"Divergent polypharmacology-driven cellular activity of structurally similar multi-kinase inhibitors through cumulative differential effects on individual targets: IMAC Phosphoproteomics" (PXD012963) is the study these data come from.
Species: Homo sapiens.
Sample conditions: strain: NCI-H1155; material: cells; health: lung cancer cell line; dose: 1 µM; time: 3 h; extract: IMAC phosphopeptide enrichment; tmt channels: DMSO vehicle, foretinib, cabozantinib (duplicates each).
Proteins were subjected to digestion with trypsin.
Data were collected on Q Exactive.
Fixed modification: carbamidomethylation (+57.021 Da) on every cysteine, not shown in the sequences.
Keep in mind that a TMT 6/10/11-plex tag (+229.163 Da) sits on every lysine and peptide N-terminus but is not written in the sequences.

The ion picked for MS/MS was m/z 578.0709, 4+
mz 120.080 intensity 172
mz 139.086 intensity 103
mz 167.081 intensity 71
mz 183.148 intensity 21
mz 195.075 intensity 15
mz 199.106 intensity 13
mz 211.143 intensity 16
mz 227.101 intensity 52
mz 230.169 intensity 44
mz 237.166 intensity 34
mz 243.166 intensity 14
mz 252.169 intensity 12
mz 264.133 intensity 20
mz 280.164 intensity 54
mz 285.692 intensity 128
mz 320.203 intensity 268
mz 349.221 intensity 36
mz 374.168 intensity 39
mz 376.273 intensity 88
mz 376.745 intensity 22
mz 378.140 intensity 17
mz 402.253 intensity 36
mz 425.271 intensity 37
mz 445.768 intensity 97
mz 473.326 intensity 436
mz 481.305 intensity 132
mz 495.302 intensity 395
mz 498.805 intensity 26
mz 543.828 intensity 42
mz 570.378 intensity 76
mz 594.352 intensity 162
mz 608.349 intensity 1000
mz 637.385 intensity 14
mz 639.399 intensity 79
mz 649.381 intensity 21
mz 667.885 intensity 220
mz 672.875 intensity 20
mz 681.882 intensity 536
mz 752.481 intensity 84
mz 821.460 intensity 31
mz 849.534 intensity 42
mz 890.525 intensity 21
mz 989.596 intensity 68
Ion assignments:
m/z 376.273: y1
m/z 473.326: y2
m/z 237.166: y2^2
m/z 570.378: y3
m/z 285.692: y3^2
m/z 402.253: b3^2
m/z 890.525: b4
m/z 445.768: b4^2
m/z 989.596: b5
m/z 495.302: b5^2
m/z 543.828: b6^2
m/z 608.349: b7^2
m/z 681.882: b8^2
m/z 639.399: y4-H3PO4
m/z 320.203: y4-H3PO4^2
m/z 752.481: y5-H3PO4
m/z 376.745: y5-H3PO4^2
m/z 849.534: y6-H3PO4
m/z 425.271: y6-H3PO4^2
m/z 498.805: y7-H3PO4^2
m/z 672.875: b8-H2O^2
m/z 821.460: b11-H3PO4^2
m/z 183.148: int PL-CO
m/z 199.106: int PE-CO
m/z 211.143: int PL
m/z 227.101: int PE
m/z 374.168: int PEF
m/z 378.140: int PLS[+79.9663]
m/z 120.080: Imm-F
m/z 230.169: cleaved tag
Candidate: SKESVPEFPLS[+79.9663]PPK
Estimated probability: 99%
Not ruled out: n/a
Modified residues: phosphorylation on S11; Molecular formula: C95[13C]12H173N19[15N]3O31P; Error: -6.2 ppm; Bonds covered: 9 of 13; Source protein: Stathmin (STMN1, P16949); Organism: Homo sapiens; Order not shown by the fragments: S1-E3, P9-S11